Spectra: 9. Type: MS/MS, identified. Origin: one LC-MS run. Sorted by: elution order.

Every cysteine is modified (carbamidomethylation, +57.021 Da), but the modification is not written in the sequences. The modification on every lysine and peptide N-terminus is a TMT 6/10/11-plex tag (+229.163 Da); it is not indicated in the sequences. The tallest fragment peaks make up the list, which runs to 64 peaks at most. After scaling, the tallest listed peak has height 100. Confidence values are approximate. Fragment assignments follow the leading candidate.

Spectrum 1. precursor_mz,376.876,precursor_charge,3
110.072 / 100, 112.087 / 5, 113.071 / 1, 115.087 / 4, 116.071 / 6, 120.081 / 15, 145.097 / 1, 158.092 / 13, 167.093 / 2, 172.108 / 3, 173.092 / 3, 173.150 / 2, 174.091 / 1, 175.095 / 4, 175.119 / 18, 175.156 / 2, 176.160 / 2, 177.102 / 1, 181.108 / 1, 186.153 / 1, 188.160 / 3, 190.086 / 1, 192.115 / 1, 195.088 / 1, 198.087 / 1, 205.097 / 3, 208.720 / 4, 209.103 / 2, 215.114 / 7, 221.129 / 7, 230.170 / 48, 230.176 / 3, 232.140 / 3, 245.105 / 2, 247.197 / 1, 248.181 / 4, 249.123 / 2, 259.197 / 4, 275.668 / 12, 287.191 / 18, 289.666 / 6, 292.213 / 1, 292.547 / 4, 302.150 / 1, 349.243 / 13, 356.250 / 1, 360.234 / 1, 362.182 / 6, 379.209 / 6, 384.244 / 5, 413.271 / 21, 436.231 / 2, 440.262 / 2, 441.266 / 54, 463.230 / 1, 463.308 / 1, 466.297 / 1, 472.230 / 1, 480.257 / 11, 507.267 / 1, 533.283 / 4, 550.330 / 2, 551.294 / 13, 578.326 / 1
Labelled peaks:
  175.119 y1
  232.140 y2
  379.209 y3
  480.257 y4
  551.294 y5
  287.191 b1
  384.244 b2
  441.266 b3
  578.326 b4
  289.666 b4^2
  158.092 y1-17
  215.114 y2-17
  362.182 y3-17
  463.230 y4-17
  533.283 y5-18
  259.197 a1
  356.250 a2
  413.271 a3
  550.330 a4
  145.097 internal AT-28
  167.093 internal GH-28
  173.092 internal AT
  177.102 internal FG-28
  181.108 internal HA-28
  195.088 internal GH
  205.097 internal FG
  209.103 internal HA
  221.129 internal TF-28
  249.123 internal TF
  110.072 immonium H
  112.087 immonium R-17
  120.081 immonium F
  230.170 intact tag
Match: GPGHATFGR
Match confidence: 99%
Mods: only the fixed ones; Bonds covered: 8 of 8; Residues whose order the peaks leave open: none

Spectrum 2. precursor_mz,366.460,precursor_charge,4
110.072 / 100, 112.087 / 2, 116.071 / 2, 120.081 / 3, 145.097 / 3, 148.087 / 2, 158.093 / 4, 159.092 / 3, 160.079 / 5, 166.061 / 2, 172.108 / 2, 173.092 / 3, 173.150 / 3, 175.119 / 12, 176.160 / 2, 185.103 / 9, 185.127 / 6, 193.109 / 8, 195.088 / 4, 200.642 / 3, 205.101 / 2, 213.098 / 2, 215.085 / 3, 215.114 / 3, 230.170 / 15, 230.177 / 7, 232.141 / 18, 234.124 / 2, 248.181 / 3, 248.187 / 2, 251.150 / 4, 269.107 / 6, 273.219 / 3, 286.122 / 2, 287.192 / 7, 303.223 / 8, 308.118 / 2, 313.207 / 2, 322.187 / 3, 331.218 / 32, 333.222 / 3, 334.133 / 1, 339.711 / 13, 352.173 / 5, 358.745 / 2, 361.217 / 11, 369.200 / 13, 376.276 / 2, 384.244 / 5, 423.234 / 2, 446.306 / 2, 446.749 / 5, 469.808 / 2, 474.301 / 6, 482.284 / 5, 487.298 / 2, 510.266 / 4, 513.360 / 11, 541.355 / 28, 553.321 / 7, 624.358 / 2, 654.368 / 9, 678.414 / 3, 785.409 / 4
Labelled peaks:
  175.119 y1
  232.141 y2
  369.200 y3
  185.103 y3^2
  482.284 y4
  553.321 y5
  654.368 y6
  785.409 y7
  331.218 b1
  541.355 b3
  678.414 b4
  339.711 b4^2
  158.093 y1-17
  215.114 y2-17
  352.173 y3-17
  446.749 b6-18^2
  303.223 a1
  513.360 a3
  145.097 internal TA-28
  173.092 internal TA
  185.127 internal AL
  195.088 internal HG
  251.150 internal LH
  269.107 internal HM
  322.187 internal ALH
  423.234 internal TALH
  110.072 immonium H
  112.087 immonium R-17
  230.170 intact tag
Match: TPLHMTALHGR
Match confidence: 99%
Mods: only the fixed ones; Bonds covered: 9 of 10; Residues whose order the peaks leave open: P2-L3

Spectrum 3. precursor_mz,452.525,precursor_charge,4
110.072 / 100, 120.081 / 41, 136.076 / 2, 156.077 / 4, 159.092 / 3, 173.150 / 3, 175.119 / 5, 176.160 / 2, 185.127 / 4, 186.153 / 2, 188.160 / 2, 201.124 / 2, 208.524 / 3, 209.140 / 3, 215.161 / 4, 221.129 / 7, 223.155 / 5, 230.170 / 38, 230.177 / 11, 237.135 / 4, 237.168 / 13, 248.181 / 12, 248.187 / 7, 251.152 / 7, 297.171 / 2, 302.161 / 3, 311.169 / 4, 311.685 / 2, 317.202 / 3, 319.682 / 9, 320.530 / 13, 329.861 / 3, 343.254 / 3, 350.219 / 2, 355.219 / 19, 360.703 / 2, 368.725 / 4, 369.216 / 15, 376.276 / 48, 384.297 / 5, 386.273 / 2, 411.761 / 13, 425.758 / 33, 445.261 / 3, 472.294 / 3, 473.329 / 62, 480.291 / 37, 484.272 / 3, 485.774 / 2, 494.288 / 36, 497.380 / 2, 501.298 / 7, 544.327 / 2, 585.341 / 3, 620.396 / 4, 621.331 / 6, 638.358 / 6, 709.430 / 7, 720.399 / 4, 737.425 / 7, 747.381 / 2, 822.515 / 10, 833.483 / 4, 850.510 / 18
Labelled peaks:
  376.276 y1
  473.329 y2
  237.168 y2^2
  620.396 y3
  386.273 b1
  501.298 b2
  251.152 b2^2
  638.358 b3
  319.682 b3^2
  737.425 b4
  369.216 b4^2
  850.510 b5
  425.758 b5^2
  494.288 b6^2
  329.861 b6^3
  484.272 b2-17
  621.331 b3-17
  311.169 b3-17^2
  720.399 b4-17
  360.703 b4-17^2
  833.483 b5-17
  485.774 b6-17^2
  585.341 b8-18^2
  709.430 a4
  822.515 a5
  201.124 internal VT
  209.140 internal HV-28
  237.135 internal HV
  350.219 internal HVL
  110.072 immonium H
  120.081 immonium F
  230.170 intact tag
Match: RDHVLHVTFPK
Match confidence: 99%
Mods: only the fixed ones; Bonds covered: 9 of 10; Residues whose order the peaks leave open: V7-T8

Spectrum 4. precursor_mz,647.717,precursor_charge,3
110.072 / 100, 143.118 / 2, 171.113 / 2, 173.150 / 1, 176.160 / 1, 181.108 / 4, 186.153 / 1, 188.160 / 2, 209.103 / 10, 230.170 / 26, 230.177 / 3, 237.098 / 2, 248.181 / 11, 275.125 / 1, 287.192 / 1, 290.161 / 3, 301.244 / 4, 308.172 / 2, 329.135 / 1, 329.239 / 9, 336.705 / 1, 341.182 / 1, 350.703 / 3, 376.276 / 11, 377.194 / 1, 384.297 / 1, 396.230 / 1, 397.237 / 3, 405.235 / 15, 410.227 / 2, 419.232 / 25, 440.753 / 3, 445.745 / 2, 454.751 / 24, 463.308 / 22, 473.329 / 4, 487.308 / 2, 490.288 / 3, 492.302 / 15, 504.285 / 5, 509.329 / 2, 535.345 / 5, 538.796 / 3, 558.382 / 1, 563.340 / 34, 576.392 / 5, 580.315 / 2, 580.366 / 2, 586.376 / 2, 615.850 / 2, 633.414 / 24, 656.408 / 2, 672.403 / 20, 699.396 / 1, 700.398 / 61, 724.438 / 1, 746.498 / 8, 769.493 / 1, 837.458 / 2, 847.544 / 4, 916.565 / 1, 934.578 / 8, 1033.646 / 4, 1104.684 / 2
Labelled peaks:
  376.276 y1
  463.308 y2
  576.392 y3
  633.414 y4
  746.498 y5
  847.544 y6
  934.578 y7
  1033.646 y8
  1104.684 y9
  329.239 b1
  492.302 b2
  563.340 b3
  700.398 b4
  350.703 b4^2
  837.458 b5
  419.232 b5^2
  454.751 b6^2
  504.285 b7^2
  558.382 y3-18
  916.565 y7-18
  410.227 b5-18^2
  445.745 b6-18^2
  538.796 b8-18^2
  301.244 a1
  535.345 a3
  672.403 a4
  143.118 internal AV-28
  171.113 internal AV
  181.108 internal AH-28
  209.103 internal AH
  275.125 internal HH
  308.172 internal HAV
  110.072 immonium H
  230.170 intact tag
Match: VYAHHAVSTLGISK
Match confidence: 99%
Mods: only the fixed ones; Bonds covered: 13 of 13; Residues whose order the peaks leave open: none

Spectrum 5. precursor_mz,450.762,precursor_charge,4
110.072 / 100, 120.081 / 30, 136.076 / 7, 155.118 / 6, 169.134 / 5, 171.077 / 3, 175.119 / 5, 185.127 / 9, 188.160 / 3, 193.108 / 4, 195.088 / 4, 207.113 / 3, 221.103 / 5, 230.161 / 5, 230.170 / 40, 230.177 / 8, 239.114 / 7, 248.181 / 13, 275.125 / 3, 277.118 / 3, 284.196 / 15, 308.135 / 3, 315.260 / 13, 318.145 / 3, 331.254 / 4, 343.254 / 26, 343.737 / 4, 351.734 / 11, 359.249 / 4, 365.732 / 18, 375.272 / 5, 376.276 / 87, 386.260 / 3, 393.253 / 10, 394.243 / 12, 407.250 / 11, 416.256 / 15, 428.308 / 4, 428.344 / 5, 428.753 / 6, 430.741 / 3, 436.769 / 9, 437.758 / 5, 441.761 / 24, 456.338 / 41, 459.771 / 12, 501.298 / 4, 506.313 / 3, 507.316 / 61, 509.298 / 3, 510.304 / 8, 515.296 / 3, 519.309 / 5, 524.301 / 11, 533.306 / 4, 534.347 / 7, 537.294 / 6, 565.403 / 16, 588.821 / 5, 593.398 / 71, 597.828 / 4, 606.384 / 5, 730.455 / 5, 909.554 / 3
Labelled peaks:
  376.276 y1
  507.316 y2
  606.384 y3
  343.254 b1
  456.338 b2
  593.398 b3
  730.455 b4
  365.732 b4^2
  416.256 b5^2
  459.771 b6^2
  533.306 b7^2
  597.828 b8^2
  359.249 y1-17
  407.250 b5-18^2
  524.301 b7-18^2
  588.821 b8-18^2
  315.260 a1
  428.344 a2
  565.403 a3
  221.103 internal HT-18
  239.114 internal HT
  275.125 internal HH
  277.118 internal FE
  110.072 immonium H
  120.081 immonium F
  230.170 intact tag
Match: IIHHTSFEVMK
Match confidence: 99%
Mods: only the fixed ones; Bonds covered: 10 of 10; Residues whose order the peaks leave open: none

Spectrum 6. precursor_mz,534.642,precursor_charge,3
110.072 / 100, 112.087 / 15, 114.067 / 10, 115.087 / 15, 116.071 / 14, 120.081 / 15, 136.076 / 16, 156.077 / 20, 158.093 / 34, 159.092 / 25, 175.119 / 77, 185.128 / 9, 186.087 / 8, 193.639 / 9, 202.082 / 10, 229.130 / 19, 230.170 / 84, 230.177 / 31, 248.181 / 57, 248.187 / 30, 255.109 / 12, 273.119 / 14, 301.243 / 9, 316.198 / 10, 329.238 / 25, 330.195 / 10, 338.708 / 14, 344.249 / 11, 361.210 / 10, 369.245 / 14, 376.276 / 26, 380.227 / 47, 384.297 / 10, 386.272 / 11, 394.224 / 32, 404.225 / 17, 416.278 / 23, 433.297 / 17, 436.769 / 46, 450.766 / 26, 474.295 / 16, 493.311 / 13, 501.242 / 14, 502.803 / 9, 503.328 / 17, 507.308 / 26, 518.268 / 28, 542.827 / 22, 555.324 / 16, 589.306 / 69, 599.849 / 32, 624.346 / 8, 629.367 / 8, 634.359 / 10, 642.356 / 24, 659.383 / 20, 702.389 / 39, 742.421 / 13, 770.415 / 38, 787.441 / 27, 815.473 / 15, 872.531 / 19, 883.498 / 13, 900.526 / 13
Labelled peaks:
  175.119 y1
  404.225 y4
  518.268 y5
  589.306 y6
  702.389 y7
  815.473 y8
  386.272 b1
  193.639 b1^2
  659.383 b3
  330.195 b3^2
  787.441 b4
  394.224 b4^2
  900.526 b5
  450.766 b5^2
  507.308 b6^2
  542.827 b7^2
  599.849 b8^2
  158.093 y1-17
  229.130 y2-17
  501.242 y5-17
  555.324 b2-17
  642.356 b3-17
  770.415 b4-17
  883.498 b5-17
  634.359 b9-18^2
  872.531 a5
  185.128 internal LA
  186.087 internal AN
  202.082 internal NS
  255.109 internal ANS-18
  273.119 internal ANS
  112.087 immonium R-17
  159.092 immonium W
  230.170 intact tag
Match: RWSQLLANSAAR
Match confidence: 99%
Mods: only the fixed ones; Bonds covered: 8 of 11; Residues whose order the peaks leave open: W2-S3, S9-A11

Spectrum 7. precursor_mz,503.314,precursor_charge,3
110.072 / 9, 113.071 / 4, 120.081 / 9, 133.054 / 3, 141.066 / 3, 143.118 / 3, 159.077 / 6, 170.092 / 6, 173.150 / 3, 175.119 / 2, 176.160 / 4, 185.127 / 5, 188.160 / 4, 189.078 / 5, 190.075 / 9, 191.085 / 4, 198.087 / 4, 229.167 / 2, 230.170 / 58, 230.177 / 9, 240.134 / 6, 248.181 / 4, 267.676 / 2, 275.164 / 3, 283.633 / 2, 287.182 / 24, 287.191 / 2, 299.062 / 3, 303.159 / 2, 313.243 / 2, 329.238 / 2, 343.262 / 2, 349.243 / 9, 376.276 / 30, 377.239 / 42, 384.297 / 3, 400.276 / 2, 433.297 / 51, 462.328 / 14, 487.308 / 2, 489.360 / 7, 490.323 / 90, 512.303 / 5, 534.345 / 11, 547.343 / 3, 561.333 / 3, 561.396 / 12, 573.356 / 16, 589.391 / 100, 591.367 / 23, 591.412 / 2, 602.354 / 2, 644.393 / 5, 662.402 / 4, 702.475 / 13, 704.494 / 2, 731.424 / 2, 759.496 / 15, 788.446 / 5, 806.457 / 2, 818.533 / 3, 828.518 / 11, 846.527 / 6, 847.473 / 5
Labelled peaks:
  376.276 y1
  433.297 y2
  534.345 y3
  267.676 y3^2
  591.367 y4
  662.402 y5
  806.457 y7
  377.239 b1
  490.323 b2
  589.391 b3
  702.475 b4
  759.496 b5
  846.527 b6
  573.356 y4-18
  287.182 y4-18^2
  644.393 y5-18
  731.424 y6-18
  788.446 y7-18
  828.518 b6-18
  349.243 a1
  462.328 a2
  561.396 a3
  818.533 a6
  141.066 internal SA-18
  159.077 internal SA
  120.081 immonium F
  230.170 intact tag
Match: FLVIGSAGTGK
Match confidence: 99%
Mods: only the fixed ones; Bonds covered: 10 of 10; Residues whose order the peaks leave open: none

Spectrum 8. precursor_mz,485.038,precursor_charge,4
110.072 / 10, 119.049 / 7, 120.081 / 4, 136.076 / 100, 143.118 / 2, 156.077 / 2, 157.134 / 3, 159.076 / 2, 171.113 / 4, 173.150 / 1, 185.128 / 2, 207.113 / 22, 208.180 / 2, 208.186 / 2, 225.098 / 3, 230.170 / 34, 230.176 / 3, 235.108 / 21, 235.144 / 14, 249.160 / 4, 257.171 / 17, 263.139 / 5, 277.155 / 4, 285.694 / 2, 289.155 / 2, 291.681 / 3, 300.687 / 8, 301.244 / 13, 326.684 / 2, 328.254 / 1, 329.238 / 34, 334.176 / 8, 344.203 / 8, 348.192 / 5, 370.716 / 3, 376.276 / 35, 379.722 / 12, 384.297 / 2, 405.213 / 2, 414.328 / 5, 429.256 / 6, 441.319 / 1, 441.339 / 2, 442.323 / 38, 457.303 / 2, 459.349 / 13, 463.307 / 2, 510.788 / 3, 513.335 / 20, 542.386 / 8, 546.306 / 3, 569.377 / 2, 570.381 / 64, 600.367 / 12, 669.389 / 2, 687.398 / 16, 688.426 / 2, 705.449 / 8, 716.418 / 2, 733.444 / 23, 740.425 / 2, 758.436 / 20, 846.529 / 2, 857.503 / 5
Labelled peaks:
  376.276 y1
  513.335 y2
  257.171 y2^2
  600.367 y3
  300.687 y3^2
  687.398 y4
  344.203 y4^2
  758.436 y5
  379.722 y5^2
  857.503 y6
  429.256 y6^2
  510.788 y7^2
  546.306 y8^2
  329.238 b1
  442.323 b2
  570.381 b3
  733.444 b4
  846.529 b5
  291.681 y3-18^2
  669.389 y4-18
  740.425 y5-18
  370.716 y5-18^2
  716.418 b4-17
  301.244 a1
  414.328 a2
  542.386 a3
  705.449 a4
  143.118 internal VA-28
  157.134 internal LA-28
  159.076 internal AS
  171.113 internal VA
  185.128 internal LA
  207.113 internal AY-28
  225.098 internal SH
  235.108 internal AY
  235.144 internal YV-28
  249.160 internal YL-28
  263.139 internal YV
  277.155 internal YL
  334.176 internal AYV
  348.192 internal YLA
  405.213 internal IQY
  110.072 immonium H
  136.076 immonium Y
  230.170 intact tag
Match: VIQYLAYVASSHK
Match confidence: 99%
Mods: only the fixed ones; Bonds covered: 12 of 12; Residues whose order the peaks leave open: none

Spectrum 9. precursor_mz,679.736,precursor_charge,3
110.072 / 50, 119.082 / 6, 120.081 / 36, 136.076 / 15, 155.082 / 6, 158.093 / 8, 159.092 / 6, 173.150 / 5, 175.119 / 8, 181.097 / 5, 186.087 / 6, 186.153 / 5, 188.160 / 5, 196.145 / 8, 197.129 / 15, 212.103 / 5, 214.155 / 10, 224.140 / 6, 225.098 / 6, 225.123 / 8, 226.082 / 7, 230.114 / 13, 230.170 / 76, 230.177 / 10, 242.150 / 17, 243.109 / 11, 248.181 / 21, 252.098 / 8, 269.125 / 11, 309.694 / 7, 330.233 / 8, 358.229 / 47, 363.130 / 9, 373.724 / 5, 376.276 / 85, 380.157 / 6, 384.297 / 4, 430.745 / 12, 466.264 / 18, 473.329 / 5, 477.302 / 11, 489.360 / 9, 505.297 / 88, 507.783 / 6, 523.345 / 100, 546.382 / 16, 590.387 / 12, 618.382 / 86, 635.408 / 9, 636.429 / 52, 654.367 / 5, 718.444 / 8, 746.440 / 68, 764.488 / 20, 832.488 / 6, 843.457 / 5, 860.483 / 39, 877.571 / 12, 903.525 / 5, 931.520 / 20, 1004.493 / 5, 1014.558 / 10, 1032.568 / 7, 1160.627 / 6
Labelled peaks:
  376.276 y1
  523.345 y2
  636.429 y3
  764.488 y4
  877.571 y5
  358.229 b1
  505.297 b2
  618.382 b3
  746.440 b4
  860.483 b5
  931.520 b6
  1032.568 b7
  1160.627 b8
  843.457 b5-17
  1014.558 b7-18
  330.233 a1
  477.302 a2
  590.387 a3
  718.444 a4
  832.488 a5
  903.525 a6
  158.093 internal NA-28
  186.087 internal NA
  212.103 internal TQ-18
  214.155 internal LQ-28
  230.114 internal TQ
  242.150 internal LQ
  243.109 internal QN
  120.081 immonium F
  230.170 intact tag
Match: QFLQNATQLQLFK
Match confidence: 99%
Mods: only the fixed ones; Bonds covered: 12 of 12; Residues whose order the peaks leave open: none

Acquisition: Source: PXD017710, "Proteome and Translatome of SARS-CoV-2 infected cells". The sample derives from Homo sapiens. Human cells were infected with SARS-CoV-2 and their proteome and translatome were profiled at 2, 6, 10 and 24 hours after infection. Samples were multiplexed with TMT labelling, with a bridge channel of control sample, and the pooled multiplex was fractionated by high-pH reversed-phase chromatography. Conditions of this sample: run type: fraction series; material: cells; fraction: 8. The enzyme used for digestion was trypsin. Recorded with HCD fragmentation (instrument: Q Exactive HF).